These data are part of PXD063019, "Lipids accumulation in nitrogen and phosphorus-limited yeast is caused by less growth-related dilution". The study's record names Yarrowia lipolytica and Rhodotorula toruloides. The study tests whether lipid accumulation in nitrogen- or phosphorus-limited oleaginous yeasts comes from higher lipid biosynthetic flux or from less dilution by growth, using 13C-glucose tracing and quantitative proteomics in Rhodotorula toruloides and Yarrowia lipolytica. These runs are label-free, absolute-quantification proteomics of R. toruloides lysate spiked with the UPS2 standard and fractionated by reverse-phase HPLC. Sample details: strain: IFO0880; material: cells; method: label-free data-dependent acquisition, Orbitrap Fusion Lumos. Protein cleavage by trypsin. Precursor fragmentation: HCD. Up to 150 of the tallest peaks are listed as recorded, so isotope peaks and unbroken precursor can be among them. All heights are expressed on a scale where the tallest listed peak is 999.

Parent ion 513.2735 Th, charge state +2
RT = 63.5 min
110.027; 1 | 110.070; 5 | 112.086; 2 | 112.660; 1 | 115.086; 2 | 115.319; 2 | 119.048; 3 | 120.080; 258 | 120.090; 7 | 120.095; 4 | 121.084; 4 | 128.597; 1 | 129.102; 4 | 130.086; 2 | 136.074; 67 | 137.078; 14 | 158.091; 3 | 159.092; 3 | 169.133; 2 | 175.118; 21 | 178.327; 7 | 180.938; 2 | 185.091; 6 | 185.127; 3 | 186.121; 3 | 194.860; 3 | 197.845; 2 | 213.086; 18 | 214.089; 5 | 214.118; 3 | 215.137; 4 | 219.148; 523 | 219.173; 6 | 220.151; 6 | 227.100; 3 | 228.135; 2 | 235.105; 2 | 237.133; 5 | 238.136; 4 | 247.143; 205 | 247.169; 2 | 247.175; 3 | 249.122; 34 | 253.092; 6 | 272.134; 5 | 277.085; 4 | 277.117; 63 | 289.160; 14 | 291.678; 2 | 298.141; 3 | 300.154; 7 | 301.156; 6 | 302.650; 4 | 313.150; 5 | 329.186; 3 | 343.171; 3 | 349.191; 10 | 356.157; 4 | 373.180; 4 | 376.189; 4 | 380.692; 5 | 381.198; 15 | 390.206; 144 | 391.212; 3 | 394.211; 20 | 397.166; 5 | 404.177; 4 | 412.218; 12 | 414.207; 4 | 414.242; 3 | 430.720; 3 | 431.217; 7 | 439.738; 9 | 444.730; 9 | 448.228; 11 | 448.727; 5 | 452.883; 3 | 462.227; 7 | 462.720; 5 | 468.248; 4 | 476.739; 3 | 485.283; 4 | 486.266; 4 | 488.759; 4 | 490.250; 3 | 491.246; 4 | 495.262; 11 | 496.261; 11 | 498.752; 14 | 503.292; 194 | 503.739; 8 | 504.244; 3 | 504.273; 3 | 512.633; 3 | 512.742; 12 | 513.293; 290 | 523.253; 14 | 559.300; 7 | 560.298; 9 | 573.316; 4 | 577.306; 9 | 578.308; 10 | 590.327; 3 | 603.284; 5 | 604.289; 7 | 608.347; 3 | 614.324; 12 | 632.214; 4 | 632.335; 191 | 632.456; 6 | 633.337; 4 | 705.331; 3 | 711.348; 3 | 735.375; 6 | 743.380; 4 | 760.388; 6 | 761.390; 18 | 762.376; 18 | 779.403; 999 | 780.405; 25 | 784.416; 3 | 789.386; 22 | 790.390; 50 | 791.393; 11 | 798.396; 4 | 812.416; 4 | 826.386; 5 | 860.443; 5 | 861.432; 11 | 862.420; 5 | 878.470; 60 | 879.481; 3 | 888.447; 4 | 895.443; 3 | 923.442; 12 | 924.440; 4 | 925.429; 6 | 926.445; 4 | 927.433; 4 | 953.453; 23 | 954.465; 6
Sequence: FVFELTNR [near certain, 99%]
Elemental formula: C48H72N12O13 | Calculated monoisotopic mass: 1024.5342 Da | Matched intensity: 75% | Backbone bonds with an ion: 7 of 7 | Observed mass: 1024.532 Da | Order not fixed by the main ion series: none
Annotated peaks:
m/z 175.118: y1
m/z 289.160: y2
m/z 390.206: y3
m/z 503.292: y4
m/z 632.335: y5
m/z 779.403: y6
m/z 878.470: y7
m/z 439.738: y7++
m/z 247.143: b2
m/z 394.211: b3
m/z 523.253: b4
m/z 158.091: y1-NH3
m/z 272.134: y2-NH3
m/z 373.180: y3-NH3
m/z 485.283: y4-H2O
m/z 486.266: y4-NH3
m/z 614.324: y5-H2O
m/z 761.390: y6-H2O
m/z 762.376: y6-NH3
m/z 381.198: y6-H2O++
m/z 219.148: a2
m/z 215.137: int LT
m/z 249.122: int FE-CO
m/z 277.117: int FE
m/z 491.246: int FELT
m/z 112.086: imm. R-NH3
m/z 120.080: imm. F
m/z 121.084: imm. F M+1
m/z 220.151: a2 M+1
m/z 391.212: y3 M+1
m/z 633.337: y5 M+1
m/z 780.405: y6 M+1
m/z 879.481: y7 M+1